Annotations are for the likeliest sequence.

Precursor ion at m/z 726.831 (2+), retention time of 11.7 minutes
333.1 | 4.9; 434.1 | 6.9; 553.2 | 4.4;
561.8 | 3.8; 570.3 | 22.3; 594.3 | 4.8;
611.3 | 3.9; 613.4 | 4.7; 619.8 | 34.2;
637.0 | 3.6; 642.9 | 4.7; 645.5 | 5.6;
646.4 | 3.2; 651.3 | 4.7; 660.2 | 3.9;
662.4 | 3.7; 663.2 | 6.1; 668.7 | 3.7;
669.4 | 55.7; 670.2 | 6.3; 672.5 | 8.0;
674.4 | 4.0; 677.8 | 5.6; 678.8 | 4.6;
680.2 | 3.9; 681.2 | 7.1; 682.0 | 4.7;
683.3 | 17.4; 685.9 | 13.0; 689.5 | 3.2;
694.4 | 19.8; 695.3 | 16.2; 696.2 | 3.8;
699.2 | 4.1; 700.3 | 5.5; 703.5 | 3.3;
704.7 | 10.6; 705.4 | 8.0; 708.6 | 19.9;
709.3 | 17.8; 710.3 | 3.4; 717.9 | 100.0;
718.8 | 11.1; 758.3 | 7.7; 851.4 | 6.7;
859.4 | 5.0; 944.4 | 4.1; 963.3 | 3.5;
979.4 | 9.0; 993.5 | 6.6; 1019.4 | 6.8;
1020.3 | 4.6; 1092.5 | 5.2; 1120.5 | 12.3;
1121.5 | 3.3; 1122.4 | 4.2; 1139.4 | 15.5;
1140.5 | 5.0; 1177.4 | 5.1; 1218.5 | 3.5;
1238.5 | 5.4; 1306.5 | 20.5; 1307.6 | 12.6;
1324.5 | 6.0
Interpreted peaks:
| m/z | ion |
|---|---|
| 333.1 | y3 |
| 434.1 | y4 |
| 594.3 | y5 |
| 695.3 | y6 |
| 851.4 | y7 |
| 979.4 | y8 |
| 1139.4 | y9 |
| 570.3 | y9 2+ |
| 1238.5 | y10 |
| 619.8 | y10 2+ |
| 669.4 | y11 2+ |
| 758.3 | b6 |
| 859.4 | b7 |
| 1019.4 | b8 |
| 1120.5 | b9 |
| 1177.4 | b10 |
| 1306.5 | b11 |
| 1122.4 | y9-NH3 |
| 1092.5 | a9 |
| 717.9 | precursor-H2O 2+ |
| 696.2 | y6 iso1 |
| 1020.3 | b8 iso1 |
| 1140.5 | y9 iso1 |
| 1307.6 | b11 iso1 |
Candidate sequences:
#1 DVVC[Carbamidomethyl]QRTC[Carbamidomethyl]TGEK (99%)
Matched intensity: 59%
Cleavage: one end was not made by the enzyme
Residues the ladder does not order: none

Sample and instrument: Sample details: run type: standard; material: synthetic tryptic peptide pool. Run on Orbitrap Fusion ETD, fragmented with CID. Fragment masses are of low resolution, good to about 0.5 m/z. The sample consists of synthetic peptides.